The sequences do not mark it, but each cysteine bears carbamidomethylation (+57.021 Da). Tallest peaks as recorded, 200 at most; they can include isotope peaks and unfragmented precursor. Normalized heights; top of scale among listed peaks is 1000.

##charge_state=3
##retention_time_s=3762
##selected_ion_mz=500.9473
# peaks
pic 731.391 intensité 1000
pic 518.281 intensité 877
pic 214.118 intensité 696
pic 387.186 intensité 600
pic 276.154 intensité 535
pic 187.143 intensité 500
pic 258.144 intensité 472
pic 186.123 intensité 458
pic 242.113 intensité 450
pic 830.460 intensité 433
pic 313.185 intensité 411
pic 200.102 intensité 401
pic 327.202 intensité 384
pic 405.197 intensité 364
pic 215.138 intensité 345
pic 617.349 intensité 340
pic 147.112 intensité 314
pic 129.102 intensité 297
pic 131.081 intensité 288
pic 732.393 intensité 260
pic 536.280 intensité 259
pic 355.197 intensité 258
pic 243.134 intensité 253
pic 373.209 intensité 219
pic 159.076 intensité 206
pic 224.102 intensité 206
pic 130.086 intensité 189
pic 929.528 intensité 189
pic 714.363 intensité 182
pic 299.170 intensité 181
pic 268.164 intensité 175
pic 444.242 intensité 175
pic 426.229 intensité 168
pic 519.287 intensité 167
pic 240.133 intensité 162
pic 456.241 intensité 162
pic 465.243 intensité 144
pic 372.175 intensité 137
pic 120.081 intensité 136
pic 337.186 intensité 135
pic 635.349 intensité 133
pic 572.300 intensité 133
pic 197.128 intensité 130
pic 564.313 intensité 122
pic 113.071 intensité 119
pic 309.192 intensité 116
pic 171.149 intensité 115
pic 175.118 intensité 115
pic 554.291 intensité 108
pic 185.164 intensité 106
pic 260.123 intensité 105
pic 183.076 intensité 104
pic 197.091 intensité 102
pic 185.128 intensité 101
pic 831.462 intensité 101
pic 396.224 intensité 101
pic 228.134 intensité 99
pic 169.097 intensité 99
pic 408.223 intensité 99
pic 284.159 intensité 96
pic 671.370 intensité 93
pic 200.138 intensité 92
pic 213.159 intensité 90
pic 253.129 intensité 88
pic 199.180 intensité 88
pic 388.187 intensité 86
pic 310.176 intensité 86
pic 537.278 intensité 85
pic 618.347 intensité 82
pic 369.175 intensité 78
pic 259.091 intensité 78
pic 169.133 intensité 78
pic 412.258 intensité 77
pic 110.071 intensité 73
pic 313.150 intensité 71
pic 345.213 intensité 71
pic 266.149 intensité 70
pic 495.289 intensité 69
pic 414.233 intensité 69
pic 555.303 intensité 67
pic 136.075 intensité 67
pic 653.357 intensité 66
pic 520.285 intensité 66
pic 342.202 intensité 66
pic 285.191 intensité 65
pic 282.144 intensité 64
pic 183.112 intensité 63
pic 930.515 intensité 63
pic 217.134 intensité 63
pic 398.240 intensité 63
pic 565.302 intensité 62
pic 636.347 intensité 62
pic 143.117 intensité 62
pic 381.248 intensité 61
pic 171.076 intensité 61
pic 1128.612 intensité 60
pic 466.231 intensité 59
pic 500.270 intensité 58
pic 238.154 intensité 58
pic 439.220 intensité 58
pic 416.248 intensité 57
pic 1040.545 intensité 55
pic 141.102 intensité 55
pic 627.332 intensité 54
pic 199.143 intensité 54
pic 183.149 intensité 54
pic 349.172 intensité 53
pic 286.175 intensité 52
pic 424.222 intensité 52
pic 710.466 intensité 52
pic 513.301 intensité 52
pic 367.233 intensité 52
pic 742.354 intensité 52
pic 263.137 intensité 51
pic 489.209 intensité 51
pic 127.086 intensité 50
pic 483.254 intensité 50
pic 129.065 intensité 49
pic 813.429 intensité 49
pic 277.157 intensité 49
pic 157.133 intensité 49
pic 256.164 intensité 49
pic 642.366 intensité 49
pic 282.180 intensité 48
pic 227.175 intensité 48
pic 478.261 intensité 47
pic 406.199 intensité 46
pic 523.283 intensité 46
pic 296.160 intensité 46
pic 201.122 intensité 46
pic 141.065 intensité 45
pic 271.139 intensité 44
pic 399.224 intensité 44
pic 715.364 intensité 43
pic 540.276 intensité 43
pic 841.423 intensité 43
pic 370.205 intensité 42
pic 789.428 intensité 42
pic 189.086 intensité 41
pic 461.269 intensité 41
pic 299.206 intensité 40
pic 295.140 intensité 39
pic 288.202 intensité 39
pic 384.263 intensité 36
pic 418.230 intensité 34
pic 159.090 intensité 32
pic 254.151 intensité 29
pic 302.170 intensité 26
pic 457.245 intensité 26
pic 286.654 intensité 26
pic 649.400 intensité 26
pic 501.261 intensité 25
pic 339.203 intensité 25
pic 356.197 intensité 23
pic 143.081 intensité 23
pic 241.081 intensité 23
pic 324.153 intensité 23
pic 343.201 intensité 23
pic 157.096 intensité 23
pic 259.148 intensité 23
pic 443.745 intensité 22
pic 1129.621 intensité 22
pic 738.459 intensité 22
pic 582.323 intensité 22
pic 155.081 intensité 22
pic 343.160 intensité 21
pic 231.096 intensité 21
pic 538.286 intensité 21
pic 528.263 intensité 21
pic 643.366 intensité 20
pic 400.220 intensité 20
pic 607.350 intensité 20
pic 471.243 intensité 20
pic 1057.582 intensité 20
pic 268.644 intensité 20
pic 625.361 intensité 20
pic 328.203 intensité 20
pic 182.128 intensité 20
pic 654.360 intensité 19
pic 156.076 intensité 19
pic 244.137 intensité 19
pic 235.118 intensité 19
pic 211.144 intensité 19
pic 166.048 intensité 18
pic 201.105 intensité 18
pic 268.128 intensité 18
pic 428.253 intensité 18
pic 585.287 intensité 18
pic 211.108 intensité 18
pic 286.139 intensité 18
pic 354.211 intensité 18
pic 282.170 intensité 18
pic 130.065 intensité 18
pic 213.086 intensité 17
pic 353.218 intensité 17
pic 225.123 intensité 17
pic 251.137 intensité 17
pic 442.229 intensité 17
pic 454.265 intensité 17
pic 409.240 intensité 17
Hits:
  ASTIAQVVNVLEEK - near certain, 99%
Modifications: none
Theoretical neutral mass: 1499.8195 Da
Error: +0.4 ppm
Explained intensity: 70%
Backbone bonds with an ion: 12 of 13
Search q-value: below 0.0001
Protein: ATP synthase subunit alpha, chloroplastic (atpA, A0T0F1)
Position in protein: 203-216
Taxon: Phaeodactylum tricornutum
Annotation: y(1) 147.112, y(2) 276.154, y(3) 405.197, y(4) 518.281, y(5) 617.349, y(6) 731.391, y(7) 830.460, y(8) 929.528, y(9) 1057.582, y(10) 1128.612, b(2) 159.076, b(3) 260.123, b(4) 373.209, b(5) 444.242, b(6) 572.300, b(7) 671.370, y(1)-H2O 129.102, y(1)-NH3 130.086, y(2)-H2O 258.144, y(2)-NH3^2 130.065, y(3)-H2O 387.186, y(4)-H2O 500.270, y(6)-NH3 714.363, y(7)-NH3 813.429, b(2)-H2O 141.065, b(3)-H2O 242.113, b(4)-H2O 355.197, b(5)-H2O 426.229, b(6)-H2O 554.291, b(7)-H2O 653.357, a(2) 131.081, a(4) 345.213, a(5) 416.248, internal IA-CO 157.133, internal ST-H2O 171.076, internal VV-CO 171.149, internal IA 185.128, internal VL-CO 185.164, internal VN-CO 186.123, internal TI-CO 187.143, internal ST 189.086, internal TI-H2O 197.128, internal VV 199.143, internal AQ 200.102, internal QV-CO 200.138, internal VL 213.159, internal VN 214.118, internal TI 215.138, internal LE-H2O 225.123, internal QV 228.134, internal EE-CO 231.096, internal EE-H2O 241.081, internal LE 243.134, internal EE 259.091, internal TIA-H2O 268.164, internal STI-H2O 284.159, internal TIA 286.175, internal AQV 299.170, internal STI 302.170, internal IAQ 313.185, internal QVV 327.202, internal VLE 342.202, internal LEE 372.175, internal AQVV 398.240, internal TIAQ 414.233, internal NVLE 456.241, internal VLEE 471.243, internal AQ M+1 201.105, internal LE M+1 244.137, y(2)-H2O M+1 259.148, y(2) M+1 277.157, internal QVV M+1 328.203, internal VLE M+1 343.201, b(4)-H2O M+1 356.197, y(3)-H2O M+1 388.187, y(3) M+1 406.199, internal NVLE M+1 457.245, y(4) M+1 519.287, y(4) M+2 520.285, y(5) M+1 618.347, b(7)-H2O M+1 654.360, y(6)-NH3 M+1 715.364, y(6) M+1 732.393, y(7) M+1 831.462, y(10) M+1 1129.621

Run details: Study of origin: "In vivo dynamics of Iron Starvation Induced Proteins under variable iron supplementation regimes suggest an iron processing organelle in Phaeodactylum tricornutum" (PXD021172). Derived from Phaeodactylum tricornutum. Digestion was done with trypsin. Instrument | Q Exactive Plus.